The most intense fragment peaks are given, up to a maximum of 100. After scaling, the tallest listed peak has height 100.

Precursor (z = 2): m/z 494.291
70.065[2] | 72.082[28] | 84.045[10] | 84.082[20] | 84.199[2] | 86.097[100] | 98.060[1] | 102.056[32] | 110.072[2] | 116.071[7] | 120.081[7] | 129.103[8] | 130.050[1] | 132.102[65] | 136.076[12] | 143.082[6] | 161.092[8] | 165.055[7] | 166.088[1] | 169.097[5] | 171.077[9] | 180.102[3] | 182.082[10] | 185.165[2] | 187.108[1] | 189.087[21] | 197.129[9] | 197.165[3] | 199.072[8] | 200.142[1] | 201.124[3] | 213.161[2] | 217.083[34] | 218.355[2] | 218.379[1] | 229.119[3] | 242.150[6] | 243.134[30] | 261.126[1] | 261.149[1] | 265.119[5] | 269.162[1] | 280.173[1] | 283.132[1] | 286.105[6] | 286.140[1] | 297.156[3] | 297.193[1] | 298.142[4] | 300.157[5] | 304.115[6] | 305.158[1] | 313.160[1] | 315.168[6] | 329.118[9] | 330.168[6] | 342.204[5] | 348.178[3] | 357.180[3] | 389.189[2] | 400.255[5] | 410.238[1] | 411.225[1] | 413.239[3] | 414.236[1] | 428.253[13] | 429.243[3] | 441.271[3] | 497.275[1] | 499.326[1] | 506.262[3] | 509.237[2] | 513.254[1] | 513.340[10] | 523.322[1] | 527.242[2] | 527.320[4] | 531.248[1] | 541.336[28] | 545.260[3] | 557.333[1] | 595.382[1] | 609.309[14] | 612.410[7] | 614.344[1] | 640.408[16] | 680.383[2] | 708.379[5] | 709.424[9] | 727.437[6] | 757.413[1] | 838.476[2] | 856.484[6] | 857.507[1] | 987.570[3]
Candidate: KADIIVSEL
Match probability: 0.99
Could also be: n/a
Elemental formula: C44H78N10O15 | Share of listed intensity explained: 72% | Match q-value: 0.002 | Source protein: Protein arginine N-methyltransferase 5 (PRMT5, O14744) | Protein positions: 428-436 | Taxon: Homo sapiens | Precursor neutral mass: 986.567 Da | Order taken from the database: K1-A2
What each peak is:
immonium L/I	86.097
y1	132.102
int(SE)	217.083
immonium E	102.056
y2-H2O	243.134
b5	541.336
immonium V	72.082
int(SE-CO)	189.087
immonium K-NH3	84.082
b6	640.408
b4	428.253
a5	513.340
immonium E-H2O	84.045
b7-H2O	709.424
int(SE-H2O)	199.072
a6	612.410
b8	856.484
b3	315.168
b7	727.437
y3-H2O	330.168
int(VS-H2O)	169.097
a4	400.255
int(ADI)	300.157
int(DII)	342.204
b3-NH3	298.142
y3	348.178
int(DI-CO)	201.124
int(DIIV)	441.271
int(ADII)	413.239
b3-H2O	297.156
int(DI)	229.119
parent	987.570
b8-H2O	838.476
int(IV-CO)	185.165
int(IV)	213.161
b5-H2O	523.322
b4-NH3	411.225
int(VS)	187.108
b4-H2O	410.238
b2	200.142
y2	261.149

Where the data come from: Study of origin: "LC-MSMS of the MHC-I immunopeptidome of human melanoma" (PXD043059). The sample comes from Homo sapiens. Conditions of this sample: extract: MHC class I immunoprecipitated peptides. No protease digestion was performed before the peptides were measured. Spectrometer: orbitrap.